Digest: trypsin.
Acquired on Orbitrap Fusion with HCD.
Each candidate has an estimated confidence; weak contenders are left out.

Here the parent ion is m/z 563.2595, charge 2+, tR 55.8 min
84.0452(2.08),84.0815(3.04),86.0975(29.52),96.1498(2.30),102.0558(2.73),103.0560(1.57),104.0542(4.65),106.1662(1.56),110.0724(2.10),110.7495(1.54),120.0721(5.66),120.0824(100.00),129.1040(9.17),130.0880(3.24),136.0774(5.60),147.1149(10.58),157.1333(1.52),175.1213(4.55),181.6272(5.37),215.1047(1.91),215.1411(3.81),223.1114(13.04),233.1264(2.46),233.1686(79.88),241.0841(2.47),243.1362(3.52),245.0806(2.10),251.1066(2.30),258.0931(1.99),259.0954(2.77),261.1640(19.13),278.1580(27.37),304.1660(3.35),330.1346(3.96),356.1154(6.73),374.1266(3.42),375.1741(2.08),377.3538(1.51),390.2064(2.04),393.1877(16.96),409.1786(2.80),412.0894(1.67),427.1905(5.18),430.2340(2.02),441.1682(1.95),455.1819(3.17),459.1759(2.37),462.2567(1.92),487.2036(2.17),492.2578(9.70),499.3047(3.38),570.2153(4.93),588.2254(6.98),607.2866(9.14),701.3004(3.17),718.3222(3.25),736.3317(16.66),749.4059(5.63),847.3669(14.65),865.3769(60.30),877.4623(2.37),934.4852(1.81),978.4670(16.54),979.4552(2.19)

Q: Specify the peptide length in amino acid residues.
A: It has 9 residues.

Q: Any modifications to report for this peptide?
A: No, nothing to report.

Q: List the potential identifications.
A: FLEEDVDMK (prob. 0.99)

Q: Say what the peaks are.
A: [(84.0452, "immonium E-H2O"), (84.0815, "immonium K-NH3"), (86.0975, "immonium L/I"), (102.0558, "immonium E"), (104.0542, "immonium M"), (120.0824, "immonium F"), (129.1040, "y1-H2O"), (130.0880, "y1-NH3"), (147.1149, "y1"), (215.1047, "int DV"), (215.1411, "int LE-CO"), (233.1686, "a2"), (241.0841, "int EE-H2O"), (243.1362, "int LE"), (245.0806, "int ED"), (259.0954, "int EE"), (261.1640, "b2"), (278.1580, "y2"), (330.1346, "int DVD"), (356.1154, "int EED-H2O"), (374.1266, "int EED"), (375.1741, "y3-H2O"), (390.2064, "b3"), (393.1877, "y3"), (492.2578, "y4"), (607.2866, "y5"), (718.3222, "y6-H2O"), (736.3317, "y6"), (847.3669, "y7-H2O"), (865.3769, "y7"), (978.4670, "y8")]